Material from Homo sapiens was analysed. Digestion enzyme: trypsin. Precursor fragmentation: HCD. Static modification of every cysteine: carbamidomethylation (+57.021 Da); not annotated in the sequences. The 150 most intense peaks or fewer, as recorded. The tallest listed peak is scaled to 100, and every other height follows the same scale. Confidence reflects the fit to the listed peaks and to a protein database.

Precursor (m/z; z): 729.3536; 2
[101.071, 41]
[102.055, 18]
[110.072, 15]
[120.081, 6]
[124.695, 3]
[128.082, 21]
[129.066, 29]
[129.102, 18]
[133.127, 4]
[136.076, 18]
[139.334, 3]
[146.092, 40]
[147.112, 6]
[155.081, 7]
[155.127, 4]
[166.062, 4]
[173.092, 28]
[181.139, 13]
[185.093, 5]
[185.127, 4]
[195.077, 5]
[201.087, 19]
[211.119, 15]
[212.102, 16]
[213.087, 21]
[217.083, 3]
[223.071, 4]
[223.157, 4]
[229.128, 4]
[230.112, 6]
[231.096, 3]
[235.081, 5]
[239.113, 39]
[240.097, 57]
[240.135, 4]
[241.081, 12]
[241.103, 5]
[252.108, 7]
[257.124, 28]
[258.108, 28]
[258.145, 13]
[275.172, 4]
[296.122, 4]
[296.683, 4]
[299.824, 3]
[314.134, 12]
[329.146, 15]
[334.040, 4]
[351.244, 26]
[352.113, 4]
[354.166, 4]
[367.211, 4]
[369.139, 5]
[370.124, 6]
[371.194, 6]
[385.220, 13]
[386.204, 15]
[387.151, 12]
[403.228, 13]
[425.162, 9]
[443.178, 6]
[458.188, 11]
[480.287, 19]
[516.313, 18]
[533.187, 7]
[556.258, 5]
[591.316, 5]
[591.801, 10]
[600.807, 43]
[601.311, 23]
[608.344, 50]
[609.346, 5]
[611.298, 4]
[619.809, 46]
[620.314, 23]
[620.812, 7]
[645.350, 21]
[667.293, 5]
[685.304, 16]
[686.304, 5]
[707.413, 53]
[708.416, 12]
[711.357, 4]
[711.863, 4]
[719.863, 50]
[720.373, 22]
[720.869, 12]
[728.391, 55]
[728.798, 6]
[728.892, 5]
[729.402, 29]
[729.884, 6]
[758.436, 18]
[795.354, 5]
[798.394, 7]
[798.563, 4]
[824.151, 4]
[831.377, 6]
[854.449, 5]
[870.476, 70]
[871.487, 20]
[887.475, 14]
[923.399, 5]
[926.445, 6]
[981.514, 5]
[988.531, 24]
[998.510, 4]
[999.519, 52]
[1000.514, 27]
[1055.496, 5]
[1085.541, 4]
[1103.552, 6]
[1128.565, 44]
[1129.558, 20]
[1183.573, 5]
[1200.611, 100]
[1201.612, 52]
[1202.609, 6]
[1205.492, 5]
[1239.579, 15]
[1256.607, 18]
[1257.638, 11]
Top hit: Q[Deamidated]QPDTELEIQQK - weak; alternatively QQ[Deamidated]PDTELEIQQK - very weak; alternatively QQPDTELEIQQK with an M+1 precursor - very weak
Protein match: Isoleucine--tRNA ligase, mitochondrial (IARS2, Q9NSE4)
Residues: 79-90
What each peak is, assuming the first: immonium Q = 101.071, a1 = 102.055, y1-H2O = 129.102, y1 = 147.112, a2 = 230.112, b2-H2O = 240.097, b2-NH3 = 241.081, b2-H2O isotope = 241.103, b2 = 258.108, y2-NH3 = 258.145, y2 = 275.172, PDT-H2O internal = 296.122, PDT internal = 314.134, EIQ internal = 371.194, y3-H2O = 385.220, y3-NH3 = 386.204, y3 = 403.228, PDTE internal = 443.178, y4 = 516.313, PDTEL internal = 556.258, y10-H2O^2+ = 591.801, y10^2+ = 600.807, y10^2+ isotope = 601.311, y5 = 645.350, PDTELE internal = 685.304, PDTELE internal isotope = 686.304, y6 = 758.436, b7-H2O = 795.354, y7 = 887.475, y8 = 988.531, b9 = 1055.496, y9-H2O = 1085.541, y9 = 1103.552, y10-NH3 = 1183.573, y10 = 1200.611, y10 isotope = 1201.612, y10 2nd isotope = 1202.609